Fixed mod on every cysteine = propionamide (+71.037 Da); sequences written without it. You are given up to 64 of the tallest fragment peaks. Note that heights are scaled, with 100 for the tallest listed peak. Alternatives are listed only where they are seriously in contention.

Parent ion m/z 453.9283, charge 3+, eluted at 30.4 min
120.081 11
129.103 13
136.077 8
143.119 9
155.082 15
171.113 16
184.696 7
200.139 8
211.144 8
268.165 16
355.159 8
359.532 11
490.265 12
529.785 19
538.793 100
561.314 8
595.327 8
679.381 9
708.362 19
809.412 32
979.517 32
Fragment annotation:
708.36 → y5
809.41 → y6
979.52 → y8
490.27 → y8²⁺
538.79 → y9²⁺
595.33 → y10²⁺
171.11 → b2
129.10 → y1-H2O
529.79 → y9-H2O²⁺
143.12 → a2
155.08 → internal-PG
211.14 → internal-LP
268.17 → internal-GLP
120.08 → F immonium
Assignment: LGLPGLTFEREK
Confidence: good
Precursor mass error: +5.3 ppm
Protein match: Phenylalanine--tRNA ligase beta subunit (pheT, A0A1M6F6K9)
Observed mass: 1358.763 Da
Order not shown by the fragments: L1-G2, G5-L6, F8-K12

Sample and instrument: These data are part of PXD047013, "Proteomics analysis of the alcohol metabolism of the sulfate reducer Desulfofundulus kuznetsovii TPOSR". Taxon: Desulfofundulus sp. TPOSR. Cleaved with trypsin. Precursors were fragmented using HCD; instrument: Orbitrap Exploris 480.